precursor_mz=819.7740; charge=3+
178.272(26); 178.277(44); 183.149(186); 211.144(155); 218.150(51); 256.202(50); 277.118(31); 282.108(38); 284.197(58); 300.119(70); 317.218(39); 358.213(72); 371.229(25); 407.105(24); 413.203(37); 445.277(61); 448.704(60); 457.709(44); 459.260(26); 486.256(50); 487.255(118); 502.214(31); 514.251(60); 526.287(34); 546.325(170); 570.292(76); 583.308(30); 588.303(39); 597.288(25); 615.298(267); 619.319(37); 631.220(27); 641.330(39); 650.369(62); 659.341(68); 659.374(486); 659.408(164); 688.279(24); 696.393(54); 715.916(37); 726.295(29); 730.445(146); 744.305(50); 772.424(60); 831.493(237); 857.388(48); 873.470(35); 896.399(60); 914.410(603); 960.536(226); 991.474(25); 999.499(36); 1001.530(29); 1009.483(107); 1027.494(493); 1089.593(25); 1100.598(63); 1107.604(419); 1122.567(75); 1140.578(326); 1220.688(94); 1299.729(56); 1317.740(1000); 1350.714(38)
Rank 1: [Acetyl]-KLSDEPSDIIPLFETAITQVAK, more likely than not, 65%; K[Acetyl]LSDEPSDIIPLFETAITQVAK, less likely, 20%
Measured neutral mass: 2456.300 Da
Fragment matches (best match): int. IP-CO at 183.149; int. IP at 211.144; y2+ at 218.150; a2+ at 256.202; int. FE at 277.118; int. PSD-H2O at 282.108; b2+ at 284.197; int. PSD at 300.119; y3+ at 317.218; int. PLF at 358.213; b3+ at 371.229; int. PSDI at 413.203; y4+ at 445.277; b8-H2O++ at 448.704; b8++ at 457.709; b4+ at 486.256; int. PLFE at 487.255; b9++ at 514.251; int. PSDII at 526.287; y5+ at 546.325; int. PLFET at 588.303; b5-H2O+ at 597.288; b5+ at 615.298; b11++ at 619.319; y12-H2O++ at 650.369; int. PLFETA at 659.341; y12++ at 659.374; y6+ at 659.408; y13++ at 715.916; y7+ at 730.445; y8+ at 831.493; b8-H2O+ at 896.399; b8+ at 914.410; y9+ at 960.536; a9+ at 999.499; b9-H2O+ at 1009.483; b9+ at 1027.494; y10-H2O+ at 1089.593; y10+ at 1107.604; b10-H2O+ at 1122.567; b10+ at 1140.578; y11+ at 1220.688; y12-H2O+ at 1299.729; y12+ at 1317.740; b12+ at 1350.714

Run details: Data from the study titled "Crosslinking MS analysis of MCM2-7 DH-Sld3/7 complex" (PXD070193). The biological source of the sample is Saccharomyces cerevisiae. Crosslinking mass spectrometry was used to check the 3D organisation of the phosphorylated MCM2-7 double hexamer bound to Sld3-Sld7, especially the flexible Sld3/7 regions, in support of cryo-EM models. A single BS3-crosslinked preparation was digested and fractionated by size exclusion chromatography, and each fraction was analysed by LC-MS/MS, with some fractions injected twice. Sample details: run type: fraction series; material: purified MCM2-7 double hexamer-Sld3/Sld7 protein complex; treatment: BS3 crosslinking; dose: 5 mM BS3; extract: tryptic peptides, size exclusion enriched crosslinked peptides; fraction: SEC fraction 7. enzyme=trypsin. The measurements were made on Orbitrap Fusion Lumos.